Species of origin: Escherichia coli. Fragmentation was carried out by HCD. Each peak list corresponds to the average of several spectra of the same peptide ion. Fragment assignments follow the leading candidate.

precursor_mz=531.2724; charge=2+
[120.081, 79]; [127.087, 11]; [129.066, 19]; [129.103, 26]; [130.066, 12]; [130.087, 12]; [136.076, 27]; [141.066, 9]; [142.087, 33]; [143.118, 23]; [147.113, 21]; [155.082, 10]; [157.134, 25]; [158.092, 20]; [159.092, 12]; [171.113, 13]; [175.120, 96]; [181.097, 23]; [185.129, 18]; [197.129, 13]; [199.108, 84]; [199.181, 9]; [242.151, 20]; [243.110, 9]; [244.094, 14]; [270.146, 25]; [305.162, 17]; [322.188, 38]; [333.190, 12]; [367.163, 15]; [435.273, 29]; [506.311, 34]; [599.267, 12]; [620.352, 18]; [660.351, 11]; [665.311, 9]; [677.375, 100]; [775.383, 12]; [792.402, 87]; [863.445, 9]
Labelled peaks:
- 175.120: y1 +R
- 322.188: y2 +F
- 435.273: y3 +L
- 506.311: y4 +A
- 620.352: y5 +N
- 677.375: y6 +G
- 792.402: y7 +D
- 863.445: y8 +A
- 142.087: b1 +[+27.9949]-L
- 199.108: b2 +G
- 270.146: b3 +A
- 158.092: y1-NH3
- 305.162: y2-NH3
- 660.351: y6-NH3
- 775.383: y7-NH3
- 181.097: b2-H2O
- 367.163: b4-H2O
- 171.113: a2
- 242.151: a3
- 129.066: int(GA)
- 157.134: int(AL-CO)
- 185.129: int(AL)
- 243.110: int(GNA)
- 244.094: int(GAD)
- 120.081: Imm-F
First choice: [+27.9949]-LGADGNALFR
Probability correct: 0.99
Runners-up: none
Molecular formula: C46H72N14O15
Calculated monoisotopic mass: 1060.5302 Da
Bond coverage: 9 of 9
Protein's organism: Escherichia coli
Order not shown by the fragments: none